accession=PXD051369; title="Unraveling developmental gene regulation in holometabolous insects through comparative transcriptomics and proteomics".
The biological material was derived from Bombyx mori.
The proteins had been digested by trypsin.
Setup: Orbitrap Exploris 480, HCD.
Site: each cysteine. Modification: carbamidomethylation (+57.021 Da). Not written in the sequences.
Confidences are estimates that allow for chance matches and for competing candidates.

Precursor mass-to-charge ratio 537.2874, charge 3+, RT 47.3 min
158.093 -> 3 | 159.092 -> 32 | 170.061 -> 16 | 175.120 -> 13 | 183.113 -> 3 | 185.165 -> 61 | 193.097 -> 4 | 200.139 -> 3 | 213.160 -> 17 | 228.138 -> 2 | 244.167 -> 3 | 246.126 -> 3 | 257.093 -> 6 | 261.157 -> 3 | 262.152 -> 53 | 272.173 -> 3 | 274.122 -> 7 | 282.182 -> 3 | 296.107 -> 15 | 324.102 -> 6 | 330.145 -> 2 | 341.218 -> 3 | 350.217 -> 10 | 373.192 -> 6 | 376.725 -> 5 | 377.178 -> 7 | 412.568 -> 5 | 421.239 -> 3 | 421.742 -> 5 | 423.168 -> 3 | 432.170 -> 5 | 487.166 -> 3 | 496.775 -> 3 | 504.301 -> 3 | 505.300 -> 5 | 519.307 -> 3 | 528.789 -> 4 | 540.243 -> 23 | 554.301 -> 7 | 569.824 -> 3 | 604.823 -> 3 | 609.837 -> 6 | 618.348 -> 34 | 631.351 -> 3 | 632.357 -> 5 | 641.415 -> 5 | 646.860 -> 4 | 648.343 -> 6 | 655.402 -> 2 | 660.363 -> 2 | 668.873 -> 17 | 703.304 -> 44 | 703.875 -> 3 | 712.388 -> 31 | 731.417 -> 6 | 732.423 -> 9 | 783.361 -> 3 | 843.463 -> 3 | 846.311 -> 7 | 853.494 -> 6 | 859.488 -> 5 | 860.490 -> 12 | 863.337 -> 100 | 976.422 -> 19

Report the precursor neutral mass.
1608.840 Da, obtained as 3 × (m/z − 1.00728).

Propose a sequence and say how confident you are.
WSTPERPDQIRPK
Assignment confidence: 99%

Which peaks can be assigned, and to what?
618.348 (y10 2+), 159.092 (imm. W), 712.388 (y12 2+), 668.873 (y11 2+), 274.122 (b2), 609.837 (y10-NH3 2+), 853.494 (y7), 412.568 (y10 3+), 505.300 (y8 2+), 641.415 (y5), 569.824 (y9 2+), 703.875 (y12-NH3 2+), 246.126 (a2), 244.167 (y2), 660.363 (y11-NH3 2+)
Looks chimeric with: VLCYYDSR, 2+, precursor 538.25. Ions: 175.120 (y1), 213.160 (b2), 262.152 (y2), 373.192 (b3), 377.178 (y3), 540.243 (y4), 703.304 (y5), 863.337 (y6), 976.422 (y7)